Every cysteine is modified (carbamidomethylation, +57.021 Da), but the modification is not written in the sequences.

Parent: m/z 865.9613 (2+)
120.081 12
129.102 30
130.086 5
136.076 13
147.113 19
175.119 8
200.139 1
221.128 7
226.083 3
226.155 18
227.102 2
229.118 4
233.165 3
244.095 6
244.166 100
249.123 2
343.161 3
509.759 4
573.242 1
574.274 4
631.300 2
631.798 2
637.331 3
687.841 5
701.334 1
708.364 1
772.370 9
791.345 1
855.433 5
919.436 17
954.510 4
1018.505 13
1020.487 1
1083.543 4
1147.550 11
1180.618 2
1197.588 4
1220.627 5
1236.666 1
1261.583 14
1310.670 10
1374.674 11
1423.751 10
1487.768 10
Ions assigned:
ion	m/z
F immonium	120.081
y(1)-H2O	129.102
y(1)-NH3	130.086
y(1)	147.113
int. EN-H2O	226.083
b(2)	226.155
int. PE	227.102
int. VE	229.118
int. EN	244.095
y(2)	244.166
int. VEN	343.161
b(9)^2	509.759
b(10)^2	574.274
b(11)^2	631.300
b(11)^2 isotope	631.798
b(6)-CH4SO	637.331
b(12)^2	687.841
b(6)	701.334
b(7)-CH4SO	708.364
b(7)	772.370
b(8)-CH4SO	855.433
b(8)	919.436
b(9)-CH4SO	954.510
b(9)	1018.505
b(10)-CH4SO	1083.543
b(10)	1147.550
b(11)-CH4SO	1197.588
b(11)	1261.583
b(12)-CH4SO	1310.670
b(12)	1374.674
b(13)	1487.768
Candidates:
- KPEM[Oxidation]AQAFVENLIPK (confidence 98%)
Calculated monoisotopic mass: 1729.9073 Da
Share of listed intensity explained: 86%
Cleavages seen: 10 of 14
Protein: Thimet oligopeptidase (LMXM_26_1570, E9AYD6)
Residues: 288-302
Neutral mass: 1729.908 Da
Residues the ladder does not order: K1-P2, E3-Q6

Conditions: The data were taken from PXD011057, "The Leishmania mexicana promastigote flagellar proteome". The sample comes from Leishmania mexicana MHOM/GT/2001/U1103. Recorded for this sample: run type: fraction series; time: promastigote stage; material: deflagellated cell bodies; extract: detergent-soluble (1% octylglucoside supernatant); fraction: gel slice 3. Proteolytic enzyme: trypsin. Instrument: Q Exactive.